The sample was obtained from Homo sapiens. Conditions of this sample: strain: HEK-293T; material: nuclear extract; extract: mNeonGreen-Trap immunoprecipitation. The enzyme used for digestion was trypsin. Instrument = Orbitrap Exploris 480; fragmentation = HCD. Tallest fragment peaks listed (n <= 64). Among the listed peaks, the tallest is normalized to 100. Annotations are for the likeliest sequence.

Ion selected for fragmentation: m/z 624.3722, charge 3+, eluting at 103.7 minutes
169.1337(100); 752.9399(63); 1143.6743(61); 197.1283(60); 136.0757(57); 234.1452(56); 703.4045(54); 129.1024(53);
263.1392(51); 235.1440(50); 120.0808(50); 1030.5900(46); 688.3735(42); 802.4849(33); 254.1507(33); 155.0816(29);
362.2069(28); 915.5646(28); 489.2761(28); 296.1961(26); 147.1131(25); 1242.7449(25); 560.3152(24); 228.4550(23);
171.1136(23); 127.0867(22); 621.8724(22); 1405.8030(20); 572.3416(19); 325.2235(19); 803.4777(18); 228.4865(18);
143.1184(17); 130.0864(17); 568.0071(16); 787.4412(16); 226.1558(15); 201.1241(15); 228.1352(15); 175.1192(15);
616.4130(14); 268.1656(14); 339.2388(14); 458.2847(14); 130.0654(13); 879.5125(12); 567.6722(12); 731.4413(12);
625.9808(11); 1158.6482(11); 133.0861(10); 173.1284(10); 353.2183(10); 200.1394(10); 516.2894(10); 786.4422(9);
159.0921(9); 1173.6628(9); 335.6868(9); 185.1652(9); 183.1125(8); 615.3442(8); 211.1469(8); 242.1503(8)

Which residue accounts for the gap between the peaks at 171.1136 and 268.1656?
A difference of 97.0520 is observed; it matches proline (P), residue mass 97.0528.

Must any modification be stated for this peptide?
Nope.

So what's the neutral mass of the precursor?
The expression (m/z − 1.00728) × 3 evaluates to 1870.095 Da.

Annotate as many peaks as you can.
y1 +K at 147.1131, y2 +S at 234.1452, y5 +RLI at 616.4130, y6 +D at 731.4413, y7 +A at 802.4849, y8 +L at 915.5646, y8(2+) at 458.2847, y9 +D at 1030.5900, y10 +L at 1143.6743, y10(2+) at 572.3416, y11 +V at 1242.7449, y11(2+) at 621.8724, y12 +Y at 1405.8030, y12(2+) at 703.4045, y13(2+) +V at 752.9399, y15(3+) +PV at 567.6722, y16(2+) +G at 879.5125, b2 +LG at 171.1136, b3 +P at 268.1656, y1-18 at 129.1024, y1-17 at 130.0864, a2 at 143.1184, int GPV at 254.1507, int PVV at 296.1961, int GPVV at 353.2183, int VVY at 362.2069, imm(Y) at 136.0757, y15(3+) isotope at 568.0071

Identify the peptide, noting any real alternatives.
LGPVVYVLDLADRLISK (prob. 99%)